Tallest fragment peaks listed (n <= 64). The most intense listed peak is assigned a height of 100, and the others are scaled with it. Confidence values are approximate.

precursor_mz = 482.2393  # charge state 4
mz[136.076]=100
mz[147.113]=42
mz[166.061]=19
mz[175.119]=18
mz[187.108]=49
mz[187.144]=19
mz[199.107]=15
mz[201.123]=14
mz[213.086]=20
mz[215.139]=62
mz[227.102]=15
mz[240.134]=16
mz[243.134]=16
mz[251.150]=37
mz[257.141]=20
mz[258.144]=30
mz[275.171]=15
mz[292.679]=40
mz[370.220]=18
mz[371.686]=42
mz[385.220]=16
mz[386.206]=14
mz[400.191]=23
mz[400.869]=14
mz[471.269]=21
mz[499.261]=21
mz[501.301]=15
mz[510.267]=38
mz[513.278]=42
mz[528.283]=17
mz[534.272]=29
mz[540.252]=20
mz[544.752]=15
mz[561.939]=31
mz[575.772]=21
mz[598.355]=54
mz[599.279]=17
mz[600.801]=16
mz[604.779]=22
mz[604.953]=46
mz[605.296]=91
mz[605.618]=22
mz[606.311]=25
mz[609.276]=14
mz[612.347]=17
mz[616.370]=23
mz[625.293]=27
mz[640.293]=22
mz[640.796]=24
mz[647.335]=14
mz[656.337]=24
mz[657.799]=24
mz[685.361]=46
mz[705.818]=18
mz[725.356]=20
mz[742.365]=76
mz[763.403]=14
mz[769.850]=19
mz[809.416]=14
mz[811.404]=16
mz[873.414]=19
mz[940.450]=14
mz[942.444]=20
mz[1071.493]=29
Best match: LENRVPENTMHAMQQK
ID confidence: high, 99%
Other possibilities: none in contention
Modified residues: none
Theoretical neutral mass: 1924.9248 Da
Error: +1.7 ppm
Explained intensity: 36%
Protein match: Alpha-actinin-1 (ACTN1, P12814)
Protein positions: 297-312
Residues whose order the peaks leave open: N3-R4, N8-M10, H11-A12, M13-Q14
Fragment assignments:
| m/z | ion |
|---|---|
| 147.11 | y1 |
| 215.14 | a2 |
| 243.13 | b2 |
| 257.14 | b4 2+ |
| 258.14 | y2-NH3 |
| 275.17 | y2 |
| 370.22 | internal NRV |
| 371.69 | y6 2+ |
| 385.22 | y3-H2O |
| 386.21 | y3-NH3 |
| 400.19 | internal ENR |
| 499.26 | internal ENRV |
| 513.28 | b4 |
| 534.27 | y4 |
| 544.75 | y9 2+ |
| 561.94 | y14 3+ |
| 604.95 | y15 3+ |
| 609.28 | y10 2+ |
| 612.35 | b5 |
| 657.80 | y11 2+ |
| 742.37 | y6 |

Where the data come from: The specimen is from Homo sapiens. Recorded for this sample: material: lung tissue; clinical group: adjacent non-malignant lung tissue; method: nanoLC-MS/MS, Q Exactive Plus, data-dependent, label-free. The fragments were produced by HCD.